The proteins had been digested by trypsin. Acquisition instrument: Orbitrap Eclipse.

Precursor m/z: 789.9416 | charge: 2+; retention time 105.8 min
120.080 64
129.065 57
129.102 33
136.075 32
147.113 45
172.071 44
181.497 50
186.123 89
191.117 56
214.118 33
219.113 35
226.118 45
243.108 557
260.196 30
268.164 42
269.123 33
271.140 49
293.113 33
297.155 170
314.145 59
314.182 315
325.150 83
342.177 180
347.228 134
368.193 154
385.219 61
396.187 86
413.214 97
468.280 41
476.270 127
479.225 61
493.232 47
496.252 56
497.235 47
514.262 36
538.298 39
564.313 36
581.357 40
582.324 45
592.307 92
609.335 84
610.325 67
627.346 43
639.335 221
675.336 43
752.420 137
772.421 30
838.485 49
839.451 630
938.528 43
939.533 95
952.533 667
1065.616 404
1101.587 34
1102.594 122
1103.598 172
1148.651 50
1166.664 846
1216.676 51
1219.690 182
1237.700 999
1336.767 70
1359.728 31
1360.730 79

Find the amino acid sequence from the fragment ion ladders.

The precursor at m/z 789.9416, charge 2+, has a neutral mass of 1577.869 Da.

y ladder from the C-terminus, baseline water + proton = 19.018:
y1 147.113: +128.095 = K
y2 260.196: +113.083 = L/I
y3 347.228: +87.032 = S
y4 476.270: +129.042 = E
y5 639.335: +163.065 = Y
y6 752.420: +113.085 = L/I
y7 839.451: +87.031 = S
y8 952.533: +113.082 = L/I
y9 1065.616: +113.083 = L/I
y10 1166.664: +101.048 = T
y11 1237.700: +71.036 = A
y12 1336.767: +99.067 = V
Whole peptide (MH+) minus the last y ion: 242.11 = possibly E + L/I, or N + Q (order not shown)

b ladder as read from the N-terminus, with a proton (1.007) as the base:
b(n) 129.065: +128.058 = possibly Q, or A + G (order not shown)
b(n) 243.108: +114.043 = N
b(n) 342.177: +99.069 = V
b(n) 413.214: +71.037 = A
b(n) 514.262: +101.048 = T
b(n) 627.346: +113.084 = L/I
b(n) 1103.598: +476.252 = a gap that this step does not resolve

From these steps alone: [gap 128.058]NVATLLSLYESLK. Any L could be I.

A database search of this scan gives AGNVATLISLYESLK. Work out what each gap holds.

- AG: calculated 128.059, observed 128.058
Its calculated mass is 1577.866 Da, and the precursor gives 1577.869.

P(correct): 0.99
Assignments:
147.11 y1
260.20 y2
347.23 y3
476.27 y4
639.34 y5
752.42 y6
839.45 y7
952.53 y8
1065.62 y9
1166.66 y10
1237.70 y11
1336.77 y12
129.07 b2
243.11 b3
342.18 b4
413.21 b5
514.26 b6
627.35 b7
1103.60 b11
129.10 y1-H2O
1148.65 y10-H2O
1219.69 y11-H2O
325.15 b4-NH3
396.19 b5-NH3
496.25 b6-H2O
497.24 b6-NH3
609.34 b7-H2O
314.18 a4
385.22 a5
172.07 int. GN
186.12 int. NV-CO
214.12 int. NV
271.14 int. GNV
293.11 int. YE
493.23 int. SLYE
136.08 Y immonium